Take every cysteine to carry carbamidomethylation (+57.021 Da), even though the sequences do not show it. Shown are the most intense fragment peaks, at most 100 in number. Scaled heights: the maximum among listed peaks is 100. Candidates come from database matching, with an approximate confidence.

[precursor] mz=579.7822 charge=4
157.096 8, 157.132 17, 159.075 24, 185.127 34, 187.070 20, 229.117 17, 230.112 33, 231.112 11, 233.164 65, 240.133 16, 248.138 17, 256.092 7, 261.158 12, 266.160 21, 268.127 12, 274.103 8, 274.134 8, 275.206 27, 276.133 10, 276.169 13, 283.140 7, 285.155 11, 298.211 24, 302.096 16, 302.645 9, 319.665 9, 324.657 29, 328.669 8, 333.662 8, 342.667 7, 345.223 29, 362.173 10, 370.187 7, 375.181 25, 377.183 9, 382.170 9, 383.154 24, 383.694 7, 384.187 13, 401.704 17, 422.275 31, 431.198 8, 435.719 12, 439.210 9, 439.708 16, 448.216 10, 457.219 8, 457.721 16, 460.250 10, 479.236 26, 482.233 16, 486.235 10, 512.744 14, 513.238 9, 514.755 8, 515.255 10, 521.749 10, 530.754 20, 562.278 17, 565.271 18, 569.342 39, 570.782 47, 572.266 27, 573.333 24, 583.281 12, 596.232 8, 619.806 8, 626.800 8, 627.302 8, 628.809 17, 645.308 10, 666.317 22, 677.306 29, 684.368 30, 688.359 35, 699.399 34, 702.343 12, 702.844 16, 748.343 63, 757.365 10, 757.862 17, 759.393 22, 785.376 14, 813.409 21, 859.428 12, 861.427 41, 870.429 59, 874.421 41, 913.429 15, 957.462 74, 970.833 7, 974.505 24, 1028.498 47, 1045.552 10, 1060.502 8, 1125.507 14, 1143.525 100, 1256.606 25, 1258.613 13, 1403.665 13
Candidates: {"HKTDTTTQFIDASGEDFFKK": 0.99}
Modifications: none
Formula: C103H154N26O35
Precursor mass error: -3.1 ppm
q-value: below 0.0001
Source protein: site-specific DNA-methyltransferase (adenine-specific) (Fjoh_4393, A5FBM8)
Location: 405-424
Observed mass: 2315.100 Da
Order taken from the database: H1-K2, T3-D4
Labelled peaks:
- y2+, 275.206
- y3+, 422.275
- y4+, 569.342
- y5+, 684.368
- y6+, 813.409
- y7+, 870.429
- y7++, 435.719
- y8+, 957.462
- y8++, 479.236
- y9+, 1028.498
- y9++, 514.755
- y10+, 1143.525
- y10++, 572.266
- y11+, 1256.606
- y11++, 628.809
- y12+, 1403.665
- y12++, 702.343
- b2+, 266.160
- b4+, 482.233
- b5+, 583.281
- b6++, 342.667
- b7+, 785.376
- b8+, 913.429
- b8++, 457.219
- b9+, 1060.502
- b9++, 530.754
- y10-H2O+, 1125.507
- y11-H2O++, 619.806
- y13-H2O++, 757.365
- y13-NH3++, 757.862
- b5-H2O+, 565.271
- b5-H2O++, 283.140
- b6-H2O+, 666.317
- b6-H2O++, 333.662
- b7-H2O++, 384.187
- b8-H2O++, 448.216
- b9-H2O++, 521.749
- internal AS, 159.075
- internal DA, 187.070
- internal ID, 229.117
- internal TQ, 230.112
- internal FI-CO, 233.164
- internal QF-CO, 248.138
- internal DAS-H2O, 256.092
- internal FI, 261.158
- internal DAS, 274.103
- internal QF, 276.133
- internal FK, 276.169
- internal GED, 302.096
- internal TQF, 377.183
- y9++ M+1, 515.255
- y12++ M+1, 702.844
Looks chimeric with: LAILADETGQK, 2+, precursor 579.82. Ions: b2+ 185.127, b3+ 298.211, y5+ 562.278, y6+ 677.306, y7+ 748.343, y8+ 861.427, y9+ 974.505, y10+ 1045.552

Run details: The sample under study is from Flavobacterium johnsoniae UW101. Recorded for this sample: strain: UW101; material: soluble fraction; extract: SDS-PAGE gel bands, trypsin digest. Proteolysis was carried out with trypsin. Instrument used: Orbitrap Fusion Lumos.